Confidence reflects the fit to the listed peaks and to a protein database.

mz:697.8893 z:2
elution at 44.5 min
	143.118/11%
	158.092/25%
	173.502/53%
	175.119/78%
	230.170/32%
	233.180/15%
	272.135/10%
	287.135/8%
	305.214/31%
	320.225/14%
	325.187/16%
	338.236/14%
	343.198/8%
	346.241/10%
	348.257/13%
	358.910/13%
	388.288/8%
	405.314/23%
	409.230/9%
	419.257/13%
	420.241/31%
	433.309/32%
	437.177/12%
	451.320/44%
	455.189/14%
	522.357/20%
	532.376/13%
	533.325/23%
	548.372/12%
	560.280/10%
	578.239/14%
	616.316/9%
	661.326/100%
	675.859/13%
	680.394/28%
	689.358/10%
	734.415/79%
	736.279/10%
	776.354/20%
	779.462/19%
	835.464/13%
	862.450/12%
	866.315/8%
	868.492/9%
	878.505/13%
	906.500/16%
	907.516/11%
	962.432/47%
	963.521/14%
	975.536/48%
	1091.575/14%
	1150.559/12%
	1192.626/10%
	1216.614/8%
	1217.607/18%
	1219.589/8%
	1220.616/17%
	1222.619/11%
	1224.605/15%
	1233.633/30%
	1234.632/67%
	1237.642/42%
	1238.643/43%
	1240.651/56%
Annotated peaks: y1 +R (175.119) | y5 (616.316) | y7 +FV (862.450) | y8 +I (975.536) | b1 +[+304.2071]-D (420.241) | b2 +I (533.325) | b3 +F (680.394) | b4 +V (779.462) | b5 +Q (907.516) | y1-NH3 (158.092) | y2-NH3 (272.135) | intact tag (305.214)
Likeliest peptide: [+304.2071]-DIFVQAQNR
How sure: secure
Modified residues: a TMTpro tag on the N-terminus | Elemental formula: C55[13C]7H100N16[15N]2O18 | Calculated mass: 1393.7639 Da | Explained intensity: 22% | Bond coverage: 6 of 8 | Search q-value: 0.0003 | Protein's organism: Rattus norvegicus | Order taken from the database: A6-N8

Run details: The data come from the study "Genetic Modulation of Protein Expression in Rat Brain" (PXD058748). Source organism: Rattus norvegicus. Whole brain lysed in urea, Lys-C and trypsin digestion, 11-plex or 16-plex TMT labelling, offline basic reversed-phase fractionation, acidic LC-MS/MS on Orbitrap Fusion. Proteins were cut into peptides with trypsin. Recorded with HCD fragmentation (instrument: Orbitrap Fusion).